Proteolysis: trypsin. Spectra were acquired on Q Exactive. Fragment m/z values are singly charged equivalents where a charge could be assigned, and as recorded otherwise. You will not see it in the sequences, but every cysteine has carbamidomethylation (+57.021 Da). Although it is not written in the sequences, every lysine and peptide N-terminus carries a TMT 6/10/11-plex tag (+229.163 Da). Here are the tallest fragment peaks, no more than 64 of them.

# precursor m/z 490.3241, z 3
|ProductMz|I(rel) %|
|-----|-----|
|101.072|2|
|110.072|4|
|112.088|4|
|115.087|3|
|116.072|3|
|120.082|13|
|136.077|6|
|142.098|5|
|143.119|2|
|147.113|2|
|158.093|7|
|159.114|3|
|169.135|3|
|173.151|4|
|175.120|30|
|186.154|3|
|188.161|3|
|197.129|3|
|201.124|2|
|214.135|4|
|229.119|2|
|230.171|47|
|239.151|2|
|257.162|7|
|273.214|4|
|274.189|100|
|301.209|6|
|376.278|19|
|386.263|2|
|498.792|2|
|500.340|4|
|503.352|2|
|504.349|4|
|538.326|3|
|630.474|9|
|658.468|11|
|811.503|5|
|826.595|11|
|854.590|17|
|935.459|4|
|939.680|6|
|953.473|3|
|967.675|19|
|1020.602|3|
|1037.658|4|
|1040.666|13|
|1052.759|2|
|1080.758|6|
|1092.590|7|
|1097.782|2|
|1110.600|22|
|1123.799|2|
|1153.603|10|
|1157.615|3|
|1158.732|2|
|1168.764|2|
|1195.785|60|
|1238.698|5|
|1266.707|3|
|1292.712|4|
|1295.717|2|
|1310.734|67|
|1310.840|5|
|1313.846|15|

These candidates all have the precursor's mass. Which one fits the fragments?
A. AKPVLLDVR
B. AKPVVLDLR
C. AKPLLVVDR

A, which is AKPVLLDVR.

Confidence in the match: 0.99
Labelled peaks: 112.088 [immonium R-NH3]; 158.093 [y1-NH3]; 169.135 [int PV-CO]; 175.120 [y1]; 197.129 [int PV]; 201.124 [int LD-CO]; 229.119 [int LD]; 230.171 [whole tag]; 257.162 [y2-NH3]; 273.214 [a1]; 274.189 [y2]; 301.209 [b1]; 538.326 [int PVLLD]; 630.474 [a2]; 658.468 [b2]; 811.503 [y7]; 826.595 [a4]; 854.590 [b4]; 939.680 [a5]; 967.675 [b5]; 1052.759 [a6]; 1080.758 [b6]; 1168.764 [y8]; 1195.785 [b7]